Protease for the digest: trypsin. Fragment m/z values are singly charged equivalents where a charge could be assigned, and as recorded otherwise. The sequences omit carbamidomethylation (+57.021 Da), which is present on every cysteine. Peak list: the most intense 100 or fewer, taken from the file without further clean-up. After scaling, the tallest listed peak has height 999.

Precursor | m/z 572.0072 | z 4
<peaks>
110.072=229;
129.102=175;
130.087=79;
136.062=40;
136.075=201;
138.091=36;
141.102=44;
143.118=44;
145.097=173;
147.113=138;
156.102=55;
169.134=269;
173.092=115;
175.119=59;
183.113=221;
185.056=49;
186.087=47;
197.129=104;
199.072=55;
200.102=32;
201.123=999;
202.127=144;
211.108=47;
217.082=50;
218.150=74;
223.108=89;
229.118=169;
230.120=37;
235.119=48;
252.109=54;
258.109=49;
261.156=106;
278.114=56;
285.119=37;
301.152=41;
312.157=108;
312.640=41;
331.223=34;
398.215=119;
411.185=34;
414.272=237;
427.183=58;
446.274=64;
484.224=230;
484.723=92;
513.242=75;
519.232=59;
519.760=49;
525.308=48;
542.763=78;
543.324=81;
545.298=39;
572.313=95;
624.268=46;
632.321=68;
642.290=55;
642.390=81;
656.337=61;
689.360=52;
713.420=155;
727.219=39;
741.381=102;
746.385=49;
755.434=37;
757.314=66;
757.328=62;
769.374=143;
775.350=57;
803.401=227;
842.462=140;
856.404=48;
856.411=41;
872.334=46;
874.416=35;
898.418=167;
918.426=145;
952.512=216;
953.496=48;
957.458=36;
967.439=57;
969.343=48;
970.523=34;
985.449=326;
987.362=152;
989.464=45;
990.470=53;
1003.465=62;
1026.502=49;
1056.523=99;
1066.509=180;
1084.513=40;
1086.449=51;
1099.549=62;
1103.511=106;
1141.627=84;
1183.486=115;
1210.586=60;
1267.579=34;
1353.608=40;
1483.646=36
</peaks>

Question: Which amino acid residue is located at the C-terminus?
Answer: Lysine [K].

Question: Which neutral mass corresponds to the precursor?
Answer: The value is 2284.000 Da, the product of (m/z − 1.00728) and 4.

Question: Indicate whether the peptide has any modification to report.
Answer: None to report.

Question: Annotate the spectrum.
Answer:
ion	m/z
y1+ +K	147.113
y2+ +N	261.156
y3+ +H	398.215
y4+ +D	513.242
y5+ +E	642.290
y6+ +D	757.314
y7+ +D	872.334
y8+ +D	987.362
y9+ +V	1086.449
y10+ +P	1183.486
b2+ +EV	229.118
b9+	1003.465
y1-H2O+	129.102
y1-NH3+	130.087
y5-H2O+	624.268
y5-H2O++	312.640
y8-H2O+	969.343
b2-H2O+	211.108
b5-H2O+	519.232
b6-H2O+	632.321
b7-H2O+	769.374
b8-H2O+	898.418
b9-H2O+	985.449
b10-H2O+	1084.513
b10-H2O++	542.763
a2+	201.123
int PVD	312.157
int PVDD	427.183
imm(H)	110.072
a2+ isotope	202.127
b2+ isotope	230.120

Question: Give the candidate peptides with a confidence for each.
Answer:
* EVGNHLHESVPVDDDEDHNK | almost certain

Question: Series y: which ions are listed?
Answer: y1, y2, y3, y4, y5, y6, y7, y8, y9 and y10.